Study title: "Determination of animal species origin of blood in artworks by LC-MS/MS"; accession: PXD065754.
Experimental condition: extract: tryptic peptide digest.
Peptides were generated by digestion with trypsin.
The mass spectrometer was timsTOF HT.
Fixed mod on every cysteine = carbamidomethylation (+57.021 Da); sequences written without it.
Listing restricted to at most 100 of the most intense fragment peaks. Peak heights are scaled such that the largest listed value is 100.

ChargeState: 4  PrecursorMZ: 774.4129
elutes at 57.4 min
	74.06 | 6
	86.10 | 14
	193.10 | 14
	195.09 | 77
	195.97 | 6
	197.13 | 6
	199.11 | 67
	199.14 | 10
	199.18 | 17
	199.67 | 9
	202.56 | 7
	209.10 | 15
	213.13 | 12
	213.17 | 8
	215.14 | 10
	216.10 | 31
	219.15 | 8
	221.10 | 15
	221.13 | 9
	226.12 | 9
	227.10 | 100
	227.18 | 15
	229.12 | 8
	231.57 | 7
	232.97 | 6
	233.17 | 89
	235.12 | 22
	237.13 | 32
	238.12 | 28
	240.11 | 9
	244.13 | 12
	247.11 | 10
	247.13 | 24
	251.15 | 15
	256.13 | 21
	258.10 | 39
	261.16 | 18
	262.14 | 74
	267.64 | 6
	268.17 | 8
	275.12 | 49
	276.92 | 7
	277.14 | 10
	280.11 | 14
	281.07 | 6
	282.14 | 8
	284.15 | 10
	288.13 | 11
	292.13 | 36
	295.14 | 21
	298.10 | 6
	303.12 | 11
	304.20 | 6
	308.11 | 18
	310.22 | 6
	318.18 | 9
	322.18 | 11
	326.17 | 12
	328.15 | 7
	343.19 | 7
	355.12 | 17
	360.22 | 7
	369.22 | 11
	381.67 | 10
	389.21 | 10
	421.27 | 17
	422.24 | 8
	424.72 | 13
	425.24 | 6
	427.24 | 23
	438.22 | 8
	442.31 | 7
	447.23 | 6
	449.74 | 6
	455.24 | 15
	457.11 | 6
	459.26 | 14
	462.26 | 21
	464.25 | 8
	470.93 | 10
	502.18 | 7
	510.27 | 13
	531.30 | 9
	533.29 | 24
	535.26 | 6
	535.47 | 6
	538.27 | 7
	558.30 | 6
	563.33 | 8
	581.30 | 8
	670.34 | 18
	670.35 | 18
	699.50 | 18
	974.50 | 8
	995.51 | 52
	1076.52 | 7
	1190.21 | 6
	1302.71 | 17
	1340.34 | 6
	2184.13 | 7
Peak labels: 74.06: y1^2, 86.10: immonium L/I, 233.17: a2, 238.12: internal-PSA-H2O, 244.13: y2-H2O, 256.13: internal-PSA, 261.16: b2, 262.14: y2, 318.18: b3, 355.12: internal-GHC, 369.22: internal-PSAL, 381.67: b6^2, 427.24: a4, 438.22: b7^2, 449.74: y8^2, 455.24: b4, 462.26: y4, 502.18: internal-GHCF, 533.29: y5, 670.35: y6, 974.50: b8, 995.51: y9
Peptide matches:
1) FLGHCFLVVVAIHHPSALTPEVHASLDK [90%]
Mods: only the fixed ones
Formula: C143H220N38O37S
Calculated mass: 3093.6222 Da
Matched intensity: 30%
Order not shown by the fragments: F1-L2, C5-F6, V9-T19, E21-V22, S25-L26